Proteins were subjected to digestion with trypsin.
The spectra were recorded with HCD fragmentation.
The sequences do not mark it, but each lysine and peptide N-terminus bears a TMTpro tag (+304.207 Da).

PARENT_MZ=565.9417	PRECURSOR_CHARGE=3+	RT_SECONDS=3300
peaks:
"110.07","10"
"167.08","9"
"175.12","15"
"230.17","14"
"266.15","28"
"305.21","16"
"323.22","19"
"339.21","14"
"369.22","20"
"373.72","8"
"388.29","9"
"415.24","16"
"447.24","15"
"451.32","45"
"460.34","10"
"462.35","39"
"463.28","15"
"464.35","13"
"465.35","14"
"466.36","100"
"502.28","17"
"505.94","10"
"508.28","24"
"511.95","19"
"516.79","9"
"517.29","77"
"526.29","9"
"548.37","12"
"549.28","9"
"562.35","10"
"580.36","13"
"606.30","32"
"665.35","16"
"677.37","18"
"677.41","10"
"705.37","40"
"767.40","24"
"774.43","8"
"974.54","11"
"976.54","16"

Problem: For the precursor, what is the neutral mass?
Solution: That works out to 1694.803 Da: (m/z − 1.00728) × 3.

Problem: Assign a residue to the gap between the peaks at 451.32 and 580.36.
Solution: With a residue mass of 129.04, glutamate (E) matches the gap of 129.04.

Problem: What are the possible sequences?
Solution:
#1 EDGVM[+15.9949]S[+79.9663]PEK, confident, 99%

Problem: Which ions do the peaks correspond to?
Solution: 305.21 = cleaved tag; 339.21 = y3++; 373.72 = y4-H3PO4++; 447.24 = y5-H3PO4++; 451.32 = y1+; 549.28 = b2+; 562.35 = y2-H2O+; 580.36 = y2+; 606.30 = b3+; 677.37 = a4+; 677.41 = y3+; 705.37 = b4+